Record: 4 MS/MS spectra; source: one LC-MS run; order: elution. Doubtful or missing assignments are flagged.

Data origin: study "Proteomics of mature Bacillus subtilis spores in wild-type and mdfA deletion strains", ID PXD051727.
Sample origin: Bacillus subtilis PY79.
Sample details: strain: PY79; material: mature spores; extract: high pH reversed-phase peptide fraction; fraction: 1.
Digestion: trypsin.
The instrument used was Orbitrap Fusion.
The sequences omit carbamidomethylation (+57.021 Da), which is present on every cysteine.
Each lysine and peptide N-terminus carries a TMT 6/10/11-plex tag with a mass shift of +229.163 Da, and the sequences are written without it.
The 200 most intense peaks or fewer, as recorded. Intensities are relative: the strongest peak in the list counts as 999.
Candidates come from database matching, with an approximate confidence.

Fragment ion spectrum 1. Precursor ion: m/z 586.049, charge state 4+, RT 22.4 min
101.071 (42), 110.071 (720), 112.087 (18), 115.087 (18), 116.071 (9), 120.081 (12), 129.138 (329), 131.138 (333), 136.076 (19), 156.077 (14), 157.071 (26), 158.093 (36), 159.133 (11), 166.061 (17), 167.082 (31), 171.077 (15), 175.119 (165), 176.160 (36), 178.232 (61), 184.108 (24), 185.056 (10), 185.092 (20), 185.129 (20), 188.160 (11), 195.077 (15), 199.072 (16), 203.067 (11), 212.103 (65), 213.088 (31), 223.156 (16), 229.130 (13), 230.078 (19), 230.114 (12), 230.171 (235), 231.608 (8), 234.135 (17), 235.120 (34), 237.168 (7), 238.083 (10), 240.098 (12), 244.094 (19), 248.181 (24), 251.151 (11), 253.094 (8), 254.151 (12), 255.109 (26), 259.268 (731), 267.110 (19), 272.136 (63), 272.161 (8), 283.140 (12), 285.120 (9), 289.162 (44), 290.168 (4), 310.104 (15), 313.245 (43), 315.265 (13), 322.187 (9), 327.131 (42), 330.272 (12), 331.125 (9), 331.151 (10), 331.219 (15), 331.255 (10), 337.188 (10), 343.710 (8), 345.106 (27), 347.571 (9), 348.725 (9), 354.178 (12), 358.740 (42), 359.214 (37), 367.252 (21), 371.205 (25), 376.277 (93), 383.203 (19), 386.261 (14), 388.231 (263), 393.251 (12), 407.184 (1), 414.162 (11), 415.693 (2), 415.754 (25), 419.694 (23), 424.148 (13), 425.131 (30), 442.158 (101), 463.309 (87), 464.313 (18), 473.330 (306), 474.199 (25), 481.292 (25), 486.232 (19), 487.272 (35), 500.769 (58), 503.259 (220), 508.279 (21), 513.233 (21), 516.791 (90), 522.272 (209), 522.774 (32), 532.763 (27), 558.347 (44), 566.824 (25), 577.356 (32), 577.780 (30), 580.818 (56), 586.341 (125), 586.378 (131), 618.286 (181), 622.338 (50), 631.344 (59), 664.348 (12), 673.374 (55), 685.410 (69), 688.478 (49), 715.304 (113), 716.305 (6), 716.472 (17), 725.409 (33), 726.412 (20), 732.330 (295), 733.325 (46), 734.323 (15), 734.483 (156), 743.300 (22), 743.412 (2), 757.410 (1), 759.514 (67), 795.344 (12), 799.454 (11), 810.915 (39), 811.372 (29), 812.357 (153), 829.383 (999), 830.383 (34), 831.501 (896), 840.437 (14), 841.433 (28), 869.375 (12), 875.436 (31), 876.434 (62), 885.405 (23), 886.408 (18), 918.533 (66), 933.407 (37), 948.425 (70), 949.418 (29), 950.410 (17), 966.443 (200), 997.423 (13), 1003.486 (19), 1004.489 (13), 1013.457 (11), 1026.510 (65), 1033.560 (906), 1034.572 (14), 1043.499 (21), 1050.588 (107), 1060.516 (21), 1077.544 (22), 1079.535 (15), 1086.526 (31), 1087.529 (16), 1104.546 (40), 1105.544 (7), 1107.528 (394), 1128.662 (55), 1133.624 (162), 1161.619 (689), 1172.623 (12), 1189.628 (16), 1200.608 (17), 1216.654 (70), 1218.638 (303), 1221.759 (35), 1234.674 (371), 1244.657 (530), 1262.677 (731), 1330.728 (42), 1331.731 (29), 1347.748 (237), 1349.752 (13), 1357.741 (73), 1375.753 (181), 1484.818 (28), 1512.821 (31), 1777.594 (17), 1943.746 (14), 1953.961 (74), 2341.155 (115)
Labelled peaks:
- 175.119: y1+
- 289.162: y2+
- 388.231: y3+
- 503.259: y4+
- 618.286: y5+
- 732.330: y6+
- 829.383: y7+
- 966.443: y8+
- 1079.535: y9+
- 407.184: y14++++
- 359.214: b1+
- 716.472: b2+
- 358.740: b2++
- 831.501: b3+
- 918.533: b4+
- 1033.560: b5+
- 1161.619: b6+
- 1262.677: b7+
- 1375.753: b8+
- 1512.821: b9+
- 1953.961: b13+
- 158.093: y1-NH3+
- 272.136: y2-NH3+
- 371.205: y3-NH3+
- 486.232: y4-NH3+
- 715.304: y6-NH3+
- 811.372: y7-H2O+
- 812.357: y7-NH3+
- 948.425: y8-H2O+
- 508.279: b5-H2O++
- 1244.657: b7-H2O+
- 1357.741: b8-H2O+
- 331.219: a1+
- 688.478: a2+
- 1133.624: a6+
- 1234.674: a7+
- 1484.818: a9+
- 184.108: int(PN-CO)
- 185.056: int(N[Deamidated]S-H2O)
- 203.067: int(N[Deamidated]S)
- 212.103: int(PN)
- 223.156: int(IH-CO)
- 230.078: int(ND)
- 230.114: int(QT)
- 235.120: int(HP)
- 244.094: int(DQ)
- 251.151: int(IH)
- 327.131: int(PND)
- 331.125: int(SDQ)
- 345.106: int(NDD)
- 442.158: int(PNDD)
- 101.071: immonium Q
- 110.071: immonium H
- 112.087: immonium R-NH3
- 230.171: tag ion
- 129.138: reporter
- 131.138: reporter
- 290.168: y2+ iso1
- 716.305: y6-NH3+ iso1
- 830.383: y7+ iso1
- 1034.572: b5+ iso1
Best hit: EKN[Deamidated]SDQTIHPNDDVNR, 0.98
Modifications: deamidation on N3 | Intensity explained: 63%

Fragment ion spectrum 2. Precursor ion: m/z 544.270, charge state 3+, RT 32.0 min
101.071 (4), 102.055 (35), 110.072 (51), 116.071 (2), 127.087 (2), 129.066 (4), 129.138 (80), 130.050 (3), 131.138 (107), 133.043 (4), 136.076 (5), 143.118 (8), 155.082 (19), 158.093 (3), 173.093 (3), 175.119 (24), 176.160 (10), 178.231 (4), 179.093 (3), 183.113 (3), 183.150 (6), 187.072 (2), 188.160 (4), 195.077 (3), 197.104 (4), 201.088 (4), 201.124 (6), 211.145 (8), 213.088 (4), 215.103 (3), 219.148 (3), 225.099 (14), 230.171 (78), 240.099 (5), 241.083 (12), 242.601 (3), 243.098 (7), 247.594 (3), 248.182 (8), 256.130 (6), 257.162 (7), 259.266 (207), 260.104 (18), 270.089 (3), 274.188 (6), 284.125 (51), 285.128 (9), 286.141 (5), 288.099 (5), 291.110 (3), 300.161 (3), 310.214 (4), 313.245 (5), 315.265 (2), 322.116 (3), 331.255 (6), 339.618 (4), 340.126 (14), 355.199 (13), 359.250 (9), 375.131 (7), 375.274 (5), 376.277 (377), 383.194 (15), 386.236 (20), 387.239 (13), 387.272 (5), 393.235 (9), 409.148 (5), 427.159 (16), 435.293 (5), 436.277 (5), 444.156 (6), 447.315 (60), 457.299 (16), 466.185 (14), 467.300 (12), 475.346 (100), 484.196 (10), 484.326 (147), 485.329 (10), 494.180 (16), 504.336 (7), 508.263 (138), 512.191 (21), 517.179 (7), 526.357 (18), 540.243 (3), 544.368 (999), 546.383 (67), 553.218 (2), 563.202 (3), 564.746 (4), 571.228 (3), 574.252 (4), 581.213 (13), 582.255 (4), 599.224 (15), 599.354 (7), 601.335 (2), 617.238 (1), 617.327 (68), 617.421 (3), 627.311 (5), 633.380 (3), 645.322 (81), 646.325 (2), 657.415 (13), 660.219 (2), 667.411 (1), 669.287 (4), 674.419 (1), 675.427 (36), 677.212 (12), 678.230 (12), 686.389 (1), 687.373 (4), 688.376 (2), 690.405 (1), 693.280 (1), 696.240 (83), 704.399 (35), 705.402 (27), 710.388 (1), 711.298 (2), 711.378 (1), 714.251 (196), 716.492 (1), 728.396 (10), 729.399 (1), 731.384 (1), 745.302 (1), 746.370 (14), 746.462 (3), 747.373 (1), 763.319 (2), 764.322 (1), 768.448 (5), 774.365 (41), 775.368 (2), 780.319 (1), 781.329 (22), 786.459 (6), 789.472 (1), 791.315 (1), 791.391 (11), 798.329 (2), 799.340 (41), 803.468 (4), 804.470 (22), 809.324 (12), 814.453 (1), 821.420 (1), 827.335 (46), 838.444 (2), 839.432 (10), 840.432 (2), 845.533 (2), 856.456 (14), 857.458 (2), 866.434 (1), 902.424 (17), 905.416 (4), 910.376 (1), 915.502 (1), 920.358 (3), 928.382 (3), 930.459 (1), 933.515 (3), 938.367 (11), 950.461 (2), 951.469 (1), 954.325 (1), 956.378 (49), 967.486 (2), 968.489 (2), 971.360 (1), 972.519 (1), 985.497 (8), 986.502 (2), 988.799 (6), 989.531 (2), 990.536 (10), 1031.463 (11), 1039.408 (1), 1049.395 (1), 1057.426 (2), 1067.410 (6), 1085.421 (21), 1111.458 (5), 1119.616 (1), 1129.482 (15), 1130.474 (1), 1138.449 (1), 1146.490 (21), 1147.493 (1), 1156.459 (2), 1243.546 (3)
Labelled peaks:
- 175.119: y1+
- 274.188: y2+
- 387.272: y3+
- 484.326: y4+
- 599.354: y5+
- 728.396: y6+
- 856.456: y7+
- 985.497: y8+
- 393.235: b1+
- 508.263: b2+
- 645.322: b3+
- 774.365: b4+
- 902.424: b5+
- 1031.463: b6+
- 1146.490: b7+
- 1243.546: b8+
- 158.093: y1-NH3+
- 257.162: y2-NH3+
- 467.300: y4-NH3+
- 710.388: y6-H2O+
- 838.444: y7-H2O+
- 839.432: y7-NH3+
- 967.486: y8-H2O+
- 627.311: b3-H2O+
- 564.746: b7-H2O++
- 617.327: a3+
- 746.370: a4+
- 310.214: int(PLV)
- 101.071: immonium Q
- 102.055: immonium E
- 110.072: immonium H
- 136.076: immonium Y
- 230.171: tag ion
- 129.138: reporter
- 131.138: reporter
- 485.329: y4+ iso1
- 646.325: b3+ iso1
- 729.399: y6+ iso1
- 747.373: a4+ iso1
- 775.368: b4+ iso1
- 840.432: y7-NH3+ iso1
- 857.458: y7+ iso1
- 968.489: y8-H2O+ iso1
- 986.502: y8+ iso1
- 1147.493: b7+ iso1
Best hit: YDHEQEDPLVR picked at isotope +1, 0.90
Modifications: only the fixed ones | Intensity explained: 25%

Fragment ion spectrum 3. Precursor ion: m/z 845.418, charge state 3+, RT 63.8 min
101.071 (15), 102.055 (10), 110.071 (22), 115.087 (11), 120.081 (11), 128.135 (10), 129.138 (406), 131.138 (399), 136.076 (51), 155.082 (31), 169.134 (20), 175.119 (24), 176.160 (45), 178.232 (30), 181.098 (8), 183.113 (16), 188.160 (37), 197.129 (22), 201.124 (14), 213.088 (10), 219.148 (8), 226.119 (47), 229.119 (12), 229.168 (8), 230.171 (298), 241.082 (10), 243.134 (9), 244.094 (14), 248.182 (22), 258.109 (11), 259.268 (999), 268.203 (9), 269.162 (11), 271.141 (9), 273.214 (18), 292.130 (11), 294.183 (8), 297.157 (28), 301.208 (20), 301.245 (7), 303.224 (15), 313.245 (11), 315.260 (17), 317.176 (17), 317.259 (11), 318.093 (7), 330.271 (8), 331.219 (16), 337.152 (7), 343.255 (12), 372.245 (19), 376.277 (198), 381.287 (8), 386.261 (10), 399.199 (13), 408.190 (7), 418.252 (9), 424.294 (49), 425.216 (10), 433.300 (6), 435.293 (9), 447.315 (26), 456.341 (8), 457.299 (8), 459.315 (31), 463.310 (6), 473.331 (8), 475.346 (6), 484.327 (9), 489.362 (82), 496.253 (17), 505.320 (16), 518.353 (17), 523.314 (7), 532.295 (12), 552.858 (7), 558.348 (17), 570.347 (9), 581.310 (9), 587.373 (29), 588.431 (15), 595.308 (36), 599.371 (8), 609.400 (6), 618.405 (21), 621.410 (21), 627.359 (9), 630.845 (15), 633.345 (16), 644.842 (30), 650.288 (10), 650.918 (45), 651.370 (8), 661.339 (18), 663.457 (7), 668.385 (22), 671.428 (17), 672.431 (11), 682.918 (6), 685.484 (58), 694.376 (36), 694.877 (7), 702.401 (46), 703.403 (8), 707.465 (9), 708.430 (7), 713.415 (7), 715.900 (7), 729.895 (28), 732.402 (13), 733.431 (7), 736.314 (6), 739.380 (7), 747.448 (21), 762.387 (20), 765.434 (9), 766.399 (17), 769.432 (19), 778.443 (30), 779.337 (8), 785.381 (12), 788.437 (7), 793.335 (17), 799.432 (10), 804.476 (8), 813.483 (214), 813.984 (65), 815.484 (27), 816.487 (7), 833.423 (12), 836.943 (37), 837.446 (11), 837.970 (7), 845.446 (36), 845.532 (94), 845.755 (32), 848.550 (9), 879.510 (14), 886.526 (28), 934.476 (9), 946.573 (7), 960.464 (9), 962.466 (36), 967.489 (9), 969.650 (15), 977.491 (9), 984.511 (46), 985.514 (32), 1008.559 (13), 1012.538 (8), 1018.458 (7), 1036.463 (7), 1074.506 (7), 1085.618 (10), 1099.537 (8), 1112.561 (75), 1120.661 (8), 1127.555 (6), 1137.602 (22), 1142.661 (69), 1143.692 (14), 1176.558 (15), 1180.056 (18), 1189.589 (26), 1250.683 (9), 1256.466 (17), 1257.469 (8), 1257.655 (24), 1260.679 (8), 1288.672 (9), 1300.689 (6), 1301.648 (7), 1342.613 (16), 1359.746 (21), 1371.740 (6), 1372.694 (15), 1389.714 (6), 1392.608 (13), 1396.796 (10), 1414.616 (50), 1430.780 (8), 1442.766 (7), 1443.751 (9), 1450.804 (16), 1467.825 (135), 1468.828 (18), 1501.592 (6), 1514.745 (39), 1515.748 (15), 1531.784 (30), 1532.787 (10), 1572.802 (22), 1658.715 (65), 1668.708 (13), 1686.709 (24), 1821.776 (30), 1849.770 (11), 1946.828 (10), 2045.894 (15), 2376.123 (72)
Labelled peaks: no assignments
Best hit: unassigned

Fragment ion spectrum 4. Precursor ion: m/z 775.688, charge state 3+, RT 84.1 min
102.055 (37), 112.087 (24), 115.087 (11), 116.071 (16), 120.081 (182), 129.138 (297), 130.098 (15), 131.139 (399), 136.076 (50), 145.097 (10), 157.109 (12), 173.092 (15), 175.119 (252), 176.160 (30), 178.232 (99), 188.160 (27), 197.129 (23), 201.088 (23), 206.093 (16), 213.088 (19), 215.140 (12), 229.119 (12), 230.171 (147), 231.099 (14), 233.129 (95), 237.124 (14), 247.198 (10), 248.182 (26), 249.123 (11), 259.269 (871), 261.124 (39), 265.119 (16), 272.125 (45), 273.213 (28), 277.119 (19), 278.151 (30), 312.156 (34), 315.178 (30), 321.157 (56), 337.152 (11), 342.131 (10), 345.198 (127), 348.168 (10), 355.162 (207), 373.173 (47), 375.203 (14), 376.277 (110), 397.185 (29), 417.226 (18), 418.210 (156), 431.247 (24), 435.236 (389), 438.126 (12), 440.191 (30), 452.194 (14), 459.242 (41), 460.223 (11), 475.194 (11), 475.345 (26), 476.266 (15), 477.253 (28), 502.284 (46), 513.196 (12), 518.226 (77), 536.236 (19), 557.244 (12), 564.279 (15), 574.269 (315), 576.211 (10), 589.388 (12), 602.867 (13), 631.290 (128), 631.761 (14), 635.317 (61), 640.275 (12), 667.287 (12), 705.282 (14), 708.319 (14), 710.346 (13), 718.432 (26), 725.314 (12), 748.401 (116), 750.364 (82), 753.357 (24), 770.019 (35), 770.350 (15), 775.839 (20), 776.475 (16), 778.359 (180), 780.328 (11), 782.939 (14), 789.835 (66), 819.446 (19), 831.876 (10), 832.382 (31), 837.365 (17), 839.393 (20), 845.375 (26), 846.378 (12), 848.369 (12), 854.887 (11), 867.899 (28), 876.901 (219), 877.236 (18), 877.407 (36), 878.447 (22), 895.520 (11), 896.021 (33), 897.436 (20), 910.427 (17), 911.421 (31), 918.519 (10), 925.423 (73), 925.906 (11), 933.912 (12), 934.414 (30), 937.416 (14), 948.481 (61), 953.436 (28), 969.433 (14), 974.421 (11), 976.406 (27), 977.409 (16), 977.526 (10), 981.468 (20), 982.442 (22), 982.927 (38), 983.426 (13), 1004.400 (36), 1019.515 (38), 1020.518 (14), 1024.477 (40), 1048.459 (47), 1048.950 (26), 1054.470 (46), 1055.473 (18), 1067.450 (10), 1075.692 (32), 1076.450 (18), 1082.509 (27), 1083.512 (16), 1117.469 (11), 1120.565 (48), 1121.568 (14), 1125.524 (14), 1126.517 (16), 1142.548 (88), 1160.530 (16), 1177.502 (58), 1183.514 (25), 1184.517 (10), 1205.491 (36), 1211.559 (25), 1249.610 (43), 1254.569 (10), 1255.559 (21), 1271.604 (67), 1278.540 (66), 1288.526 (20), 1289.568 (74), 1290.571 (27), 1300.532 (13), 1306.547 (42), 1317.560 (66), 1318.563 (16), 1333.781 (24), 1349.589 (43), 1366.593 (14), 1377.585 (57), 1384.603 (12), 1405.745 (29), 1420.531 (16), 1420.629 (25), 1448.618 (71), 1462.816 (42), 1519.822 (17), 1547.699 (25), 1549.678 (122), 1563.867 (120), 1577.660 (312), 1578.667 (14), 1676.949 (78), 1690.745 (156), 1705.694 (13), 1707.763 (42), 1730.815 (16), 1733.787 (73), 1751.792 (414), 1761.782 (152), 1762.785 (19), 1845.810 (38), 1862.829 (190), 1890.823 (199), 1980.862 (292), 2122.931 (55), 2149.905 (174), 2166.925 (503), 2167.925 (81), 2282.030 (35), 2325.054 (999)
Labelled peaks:
- 175.119: y1+
- 435.236: y3+
- 564.279: y4+
- 635.317: y5+
- 748.401: y6+
- 948.481: y8+
- 1019.515: y9+
- 1120.565: y10+
- 1547.699: y13+
- 1751.792: y15+
- 933.912: y16++
- 1980.862: y17+
- 345.198: b1+
- 459.242: b2+
- 574.269: b3+
- 631.290: b4+
- 778.359: b5+
- 925.423: b6+
- 1054.470: b7+
- 1205.491: b8+
- 1306.547: b9+
- 1377.585: b10+
- 1448.618: b11+
- 1577.660: b12+
- 1690.745: b13+
- 1761.782: b14+
- 1890.823: b15+
- 157.109: y1-H2O+
- 321.157: y2-NH3+
- 417.226: y3-H2O+
- 418.210: y3-NH3+
- 1254.569: y11-NH3+
- 1733.787: y15-H2O+
- 557.244: b3-NH3+
- 1288.526: b9-H2O+
- 431.247: a2+
- 750.364: a5+
- 897.436: a6+
- 1177.502: a8+
- 1278.540: a9+
- 1349.589: a10+
- 1420.629: a11+
- 1862.829: a15+
- 770.019: precursor-NH3+++
- 2325.054: precursor+
- 145.097: int(TA-CO)
- 173.092: int(TA)
- 201.088: int(AE)
- 233.129: int(PY-CO)
- 249.123: int(FE-CO)
- 261.124: int(PY)
- 272.125: int(AAE)
- 277.119: int(FE)
- 373.173: int(TAAE)
- 102.055: immonium E
- 112.087: immonium R-NH3
- 120.081: immonium F
- 136.076: immonium Y
- 230.171: tag ion
- 129.138: reporter
- 131.139: reporter
- 770.350: precursor-NH3+++ iso1
- 1020.518: y9+ iso1
- 1055.473: b7+ iso1
- 1121.568: y10+ iso1
- 1578.667: b12+ iso1
- 1762.785: b14+ iso1
Best hit: DNDGFFEETAAEIAEPYR plus a sodium ion in place of a proton (+21.982 Da), site not determined, 0.90